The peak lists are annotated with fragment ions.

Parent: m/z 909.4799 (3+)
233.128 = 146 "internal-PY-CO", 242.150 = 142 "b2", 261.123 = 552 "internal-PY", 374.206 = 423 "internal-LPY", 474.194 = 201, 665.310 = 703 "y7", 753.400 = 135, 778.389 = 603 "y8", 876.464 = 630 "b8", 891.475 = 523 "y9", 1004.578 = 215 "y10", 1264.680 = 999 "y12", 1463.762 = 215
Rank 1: IQGVNHNLPDFNLPYLLLGSTESGK (fairly high)
Molecular formula: C123H192N32O38
Calculated monoisotopic mass: 2725.4075 Da
Precursor mass error: +3.8 ppm
Share of listed intensity explained: 90%
Bonds covered: 7 of 24
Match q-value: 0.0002
Organism: Saccharomyces cerevisiae
Observed mass: 2725.418 Da
Order not fixed by the main ion series: I1-Q2, G3-L8, P9-L13, P14-Y15, G19-K25

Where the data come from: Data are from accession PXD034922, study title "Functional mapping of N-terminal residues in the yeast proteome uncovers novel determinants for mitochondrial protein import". The specimen is from Saccharomyces cerevisiae. Digest: trypsin. The peptide ions were fragmented by HCD; the mass spectrometer was Q Exactive.